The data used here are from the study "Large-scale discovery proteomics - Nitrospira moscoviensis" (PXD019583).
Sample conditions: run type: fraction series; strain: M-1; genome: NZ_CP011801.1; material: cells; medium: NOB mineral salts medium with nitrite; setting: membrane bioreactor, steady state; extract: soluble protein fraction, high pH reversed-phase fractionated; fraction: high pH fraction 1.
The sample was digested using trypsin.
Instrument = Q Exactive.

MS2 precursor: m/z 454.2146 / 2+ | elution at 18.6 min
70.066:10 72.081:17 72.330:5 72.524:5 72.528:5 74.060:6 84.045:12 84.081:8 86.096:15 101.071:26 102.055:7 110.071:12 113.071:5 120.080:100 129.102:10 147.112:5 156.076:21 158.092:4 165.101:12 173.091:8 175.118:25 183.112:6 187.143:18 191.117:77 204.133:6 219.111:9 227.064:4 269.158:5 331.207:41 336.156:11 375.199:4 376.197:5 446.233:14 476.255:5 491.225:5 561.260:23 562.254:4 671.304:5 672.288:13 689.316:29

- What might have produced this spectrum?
  AFQDDGVR (0.99)

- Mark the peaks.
  72.08 imm V
84.05 imm Q-NH3
101.07 imm Q
120.08 imm F
158.09 y1-NH3
175.12 y1
191.12 a2
219.11 b2
331.21 y3
336.16 y6-H2O 2+
446.23 y4
561.26 y5
671.30 y6-H2O
672.29 y6-NH3
689.32 y6

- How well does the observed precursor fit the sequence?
  A theoretical m/z of 454.2170 puts the error at -5.4 ppm.

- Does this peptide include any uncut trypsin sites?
  No, none.